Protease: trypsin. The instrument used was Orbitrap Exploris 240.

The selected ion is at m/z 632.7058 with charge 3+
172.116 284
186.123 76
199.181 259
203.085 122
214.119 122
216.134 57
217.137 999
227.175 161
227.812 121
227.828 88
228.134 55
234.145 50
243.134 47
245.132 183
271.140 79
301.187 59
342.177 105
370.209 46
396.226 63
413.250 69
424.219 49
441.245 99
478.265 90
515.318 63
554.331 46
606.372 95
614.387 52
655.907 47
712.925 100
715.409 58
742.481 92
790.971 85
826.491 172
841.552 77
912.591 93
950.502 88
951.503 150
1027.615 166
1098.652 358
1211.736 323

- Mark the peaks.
  y3 at 301.187 | y5 at 515.318 | y6 at 614.387 | y7 at 742.481 | y8 at 841.552 | y9 at 912.591 | y10 at 1027.615 | y11 at 1098.652 | y12 at 1211.736 | y12^2+ at 606.372 | y13^2+ at 655.907 | y14^2+ at 712.925 | y16^2+ at 790.971 | y17^2+ at 826.491 | b2 at 245.132 | a2 at 217.137 | VN-CO internal at 186.123 | VN internal at 214.119 | AGV internal at 228.134 | GVN internal at 271.140 | AGVN internal at 342.177 | GVNV internal at 370.209

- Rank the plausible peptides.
  MIAGVNVLADAVKVTLGPK [99%]